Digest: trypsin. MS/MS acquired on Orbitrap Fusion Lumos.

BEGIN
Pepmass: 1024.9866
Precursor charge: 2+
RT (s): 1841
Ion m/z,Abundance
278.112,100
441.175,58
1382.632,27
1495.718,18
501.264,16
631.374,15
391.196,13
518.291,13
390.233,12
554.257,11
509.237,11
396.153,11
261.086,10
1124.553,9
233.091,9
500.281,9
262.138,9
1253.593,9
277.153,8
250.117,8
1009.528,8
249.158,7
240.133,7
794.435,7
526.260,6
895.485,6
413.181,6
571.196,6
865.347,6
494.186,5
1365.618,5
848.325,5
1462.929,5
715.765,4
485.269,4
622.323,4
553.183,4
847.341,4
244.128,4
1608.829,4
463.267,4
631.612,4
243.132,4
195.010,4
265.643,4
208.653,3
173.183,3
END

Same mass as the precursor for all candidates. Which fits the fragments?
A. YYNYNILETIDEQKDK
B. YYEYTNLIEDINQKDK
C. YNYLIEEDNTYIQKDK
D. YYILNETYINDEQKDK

C, sequence YNYLIEEDNTYIQKDK.

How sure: 99%
Assignments: 243.132 = internal-IE, 244.128 = y2-H2O+, 249.158 = internal-YL-CO, 250.117 = a2+, 261.086 = b2-NH3+, 262.138 = y2+, 277.153 = internal-YL, 278.112 = b2+, 390.233 = y3+, 391.196 = internal-NYL, 413.181 = a3+, 441.175 = b3+, 485.269 = internal-IQKD, 494.186 = internal-DNTY, 500.281 = y4-H2O+, 501.264 = y4-NH3+, 518.291 = y4+, 526.260 = a4+, 554.257 = b4+, 631.374 = y5+, 794.435 = y6+, 895.485 = y7+, 1009.528 = y8+, 1124.553 = y9+, 1253.593 = y10+, 1365.618 = y11-NH3+, 1382.632 = y11+, 1495.718 = y12+